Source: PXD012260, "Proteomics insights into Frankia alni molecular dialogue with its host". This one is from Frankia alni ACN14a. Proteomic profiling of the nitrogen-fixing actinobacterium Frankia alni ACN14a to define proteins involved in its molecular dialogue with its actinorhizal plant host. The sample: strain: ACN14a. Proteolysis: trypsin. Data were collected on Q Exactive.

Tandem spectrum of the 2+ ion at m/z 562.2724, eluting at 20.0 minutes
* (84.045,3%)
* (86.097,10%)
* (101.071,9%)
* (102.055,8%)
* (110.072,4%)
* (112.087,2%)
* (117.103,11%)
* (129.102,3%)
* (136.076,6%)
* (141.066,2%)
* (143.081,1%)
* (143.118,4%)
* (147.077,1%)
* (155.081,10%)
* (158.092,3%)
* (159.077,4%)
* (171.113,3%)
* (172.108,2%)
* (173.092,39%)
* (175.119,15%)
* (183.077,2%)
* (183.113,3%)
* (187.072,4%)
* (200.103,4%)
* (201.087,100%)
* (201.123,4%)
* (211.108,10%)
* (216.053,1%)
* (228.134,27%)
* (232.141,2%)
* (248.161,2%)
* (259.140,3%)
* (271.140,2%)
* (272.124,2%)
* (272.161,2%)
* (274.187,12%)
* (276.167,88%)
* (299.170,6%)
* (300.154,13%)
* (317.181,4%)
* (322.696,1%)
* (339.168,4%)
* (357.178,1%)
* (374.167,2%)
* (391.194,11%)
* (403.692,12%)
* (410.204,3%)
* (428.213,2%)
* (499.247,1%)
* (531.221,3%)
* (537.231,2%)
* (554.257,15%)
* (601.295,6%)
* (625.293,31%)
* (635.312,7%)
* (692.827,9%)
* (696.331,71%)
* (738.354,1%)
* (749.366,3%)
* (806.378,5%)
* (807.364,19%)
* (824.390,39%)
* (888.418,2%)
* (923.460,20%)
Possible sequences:
* AEVQAAYDTR - 0.99
Modified residues: none | Chemical formula: C47H74N14O18 | Precursor mass error: -0.3 ppm | Matched intensity: 82% | Bond coverage: 8 of 9 | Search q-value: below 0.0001 | From protein: Phenylalanine--tRNA ligase alpha subunit (pheS, Q0RFA3) | Species: Frankia alni | Precursor neutral mass: 1122.530 Da | Residues the ladder does not order: A1-E2
Annotation: {"175.119": "y1", "276.167": "y2", "391.194": "y3", "554.257": "y4", "625.293": "y5", "696.331": "y6", "824.390": "y7", "923.460": "y8", "201.087": "b2", "300.154": "b3", "428.213": "b4", "499.247": "b5", "158.092": "y1-NH3", "259.140": "y2-NH3", "374.167": "y3-NH3", "537.231": "y4-NH3", "806.378": "y7-H2O", "807.364": "y7-NH3", "403.692": "y7-H2O^2", "183.077": "b2-H2O", "410.204": "b4-H2O", "173.092": "a2", "272.161": "a3", "143.081": "internal-AA", "172.108": "internal-QA-CO", "200.103": "internal-QA", "228.134": "internal-VQ", "271.140": "internal-QAA", "299.170": "internal-VQA", "339.168": "internal-EVQ-H2O", "357.178": "internal-EVQ", "84.045": "immonium E-H2O", "101.071": "immonium Q", "102.055": "immonium E", "112.087": "immonium R-NH3", "136.076": "immonium Y"}